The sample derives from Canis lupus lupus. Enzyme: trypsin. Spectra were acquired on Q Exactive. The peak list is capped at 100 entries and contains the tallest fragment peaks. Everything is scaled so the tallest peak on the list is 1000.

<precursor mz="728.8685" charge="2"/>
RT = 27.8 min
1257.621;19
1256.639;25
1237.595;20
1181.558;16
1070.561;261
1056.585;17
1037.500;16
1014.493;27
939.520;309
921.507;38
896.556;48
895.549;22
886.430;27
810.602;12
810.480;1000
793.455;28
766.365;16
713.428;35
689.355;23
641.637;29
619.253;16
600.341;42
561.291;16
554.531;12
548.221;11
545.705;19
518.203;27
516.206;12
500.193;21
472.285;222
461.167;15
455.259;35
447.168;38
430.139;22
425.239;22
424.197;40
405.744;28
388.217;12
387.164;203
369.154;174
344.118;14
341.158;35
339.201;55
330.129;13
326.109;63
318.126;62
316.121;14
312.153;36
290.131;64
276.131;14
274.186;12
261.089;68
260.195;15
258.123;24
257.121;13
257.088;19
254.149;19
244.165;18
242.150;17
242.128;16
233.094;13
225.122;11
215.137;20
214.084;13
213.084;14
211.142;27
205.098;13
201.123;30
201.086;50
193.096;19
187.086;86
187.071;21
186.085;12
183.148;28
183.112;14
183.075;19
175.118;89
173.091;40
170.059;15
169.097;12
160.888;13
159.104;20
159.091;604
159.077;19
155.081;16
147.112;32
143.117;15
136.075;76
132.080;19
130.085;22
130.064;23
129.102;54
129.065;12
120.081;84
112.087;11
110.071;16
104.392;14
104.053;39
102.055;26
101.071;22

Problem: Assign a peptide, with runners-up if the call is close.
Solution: EAWMEPLQPTVR
Confidence: confident
Alternative assignments: none found

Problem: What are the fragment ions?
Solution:
810.480  y7
159.091  W immonium
939.520  y8
1070.561  y9
472.285  y4
387.164  b3
369.154  b3-H2O
175.118  y1
261.089  int. ME
290.131  int. WM-CO
318.126  int. WM
339.201  int. PLQ
201.086  b2
600.341  y5
173.091  a2
104.053  M immonium
447.168  int. WME
921.507  y8-H2O
455.259  y4-NH3
713.428  y6
201.123  int. TV
405.744  y7(2+)
183.148  int. PL-CO
793.455  y7-NH3
211.142  int. PL
518.203  b4
102.055  a1
1256.639  y10
258.123  int. AW
101.071  Q immonium
500.193  b4-H2O
183.075  b2-H2O
242.150  int. LQ
183.112  int. TV-H2O
233.094  int. ME-CO
274.186  y2
112.087  R-NH3 immonium

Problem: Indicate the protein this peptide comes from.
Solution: RAS p21 protein activator 4B (RASA4B, A0A8P0TGI1), residues 573 to 584; it is shared, with other genes numbering 5.